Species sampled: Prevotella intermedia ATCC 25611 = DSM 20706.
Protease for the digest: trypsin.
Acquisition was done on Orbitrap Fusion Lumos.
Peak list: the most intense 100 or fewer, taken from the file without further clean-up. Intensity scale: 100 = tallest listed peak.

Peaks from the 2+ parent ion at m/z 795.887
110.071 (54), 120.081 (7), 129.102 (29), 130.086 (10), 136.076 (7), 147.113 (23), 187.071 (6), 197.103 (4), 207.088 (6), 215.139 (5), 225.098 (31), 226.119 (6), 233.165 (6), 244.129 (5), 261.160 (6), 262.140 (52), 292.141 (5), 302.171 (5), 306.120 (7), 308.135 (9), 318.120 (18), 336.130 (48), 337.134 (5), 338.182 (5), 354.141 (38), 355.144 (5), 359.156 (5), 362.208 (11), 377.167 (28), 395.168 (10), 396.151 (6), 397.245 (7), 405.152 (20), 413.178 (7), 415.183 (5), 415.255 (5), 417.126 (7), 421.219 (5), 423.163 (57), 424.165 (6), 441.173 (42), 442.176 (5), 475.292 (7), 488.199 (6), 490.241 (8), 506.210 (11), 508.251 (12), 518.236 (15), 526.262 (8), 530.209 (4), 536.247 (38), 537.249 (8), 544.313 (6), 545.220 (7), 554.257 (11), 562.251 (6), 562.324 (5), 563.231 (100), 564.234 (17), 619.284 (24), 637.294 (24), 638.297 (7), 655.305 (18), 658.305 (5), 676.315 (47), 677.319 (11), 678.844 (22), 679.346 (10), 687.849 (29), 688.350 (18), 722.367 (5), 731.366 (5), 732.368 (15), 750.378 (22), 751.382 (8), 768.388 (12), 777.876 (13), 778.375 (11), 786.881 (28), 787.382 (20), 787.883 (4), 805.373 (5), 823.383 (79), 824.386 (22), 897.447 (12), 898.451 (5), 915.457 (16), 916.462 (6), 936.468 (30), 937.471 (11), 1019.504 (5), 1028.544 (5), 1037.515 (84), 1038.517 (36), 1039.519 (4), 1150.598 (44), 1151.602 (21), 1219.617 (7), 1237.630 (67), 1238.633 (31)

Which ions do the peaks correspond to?
147.113 → y1
262.140 → y2
377.167 → y3
506.210 → y4
563.231 → y5
676.315 → y6
823.383 → y7
936.468 → y8
1037.515 → y9
1150.598 → y10
1237.630 → y11
687.849 → y12^2
731.366 → y13^2
354.141 → b3
441.173 → b4
554.257 → b5
655.305 → b6
768.388 → b7
915.457 → b8
1028.544 → b9
129.102 → y1-18
130.086 → y1-17
244.129 → y2-18
359.156 → y3-18
488.199 → y4-18
545.220 → y5-18
658.305 → y6-18
805.373 → y7-18
1019.504 → y9-18
1219.617 → y11-18
678.844 → y12-18^2
722.367 → y13-18^2
336.130 → b3-18
423.163 → b4-18
536.247 → b5-18
637.294 → b6-18
750.378 → b7-18
897.447 → b8-18
413.178 → a4
526.262 → a5
786.881 → prec-18^2
187.071 → int(GE)
197.103 → int(SH-28)
207.088 → int(SH-18)
215.139 → int(IT)
225.098 → int(SH)
233.165 → int(IF-28)
261.160 → int(IF)
302.171 → int(SIT)
338.182 → int(HSI)
362.208 → int(TIF)
415.183 → int(IGED)
415.255 → int(SITI)
417.126 → int(GEDD)
475.292 → int(ITIF)
110.071 → immonium H
120.081 → immonium F
337.134 → b3-18 13C
355.144 → b3 13C
424.165 → b4-18 13C
442.176 → b4 13C
537.249 → b5-18 13C
564.234 → y5 13C
638.297 → b6-18 13C
677.319 → y6 13C
679.346 → y12-18^2 13C
688.350 → y12^2 13C
751.382 → b7-18 13C
787.382 → prec-18^2 13C
787.883 → prec-18^2 13C2
824.386 → y7 13C
898.451 → b8-18 13C
916.462 → b8 13C
937.471 → y8 13C
1038.517 → y9 13C
1039.519 → y9 13C2
1151.602 → y10 13C
1238.633 → y11 13C

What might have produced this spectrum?
ESHSITIFIGEDDK
Reliability: almost certain, 99%

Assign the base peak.
m/z 563.231 is labelled y5, which refers to the last 5 residues (GEDDK), charge 1+.

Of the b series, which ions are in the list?
b3, b4, b5, b6, b7, b8 and b9.

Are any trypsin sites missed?
The peptide contains none.

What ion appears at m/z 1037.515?
At m/z 1037.515: y9, corresponding to the last 9 residues (TIFIGEDDK), charge 1+.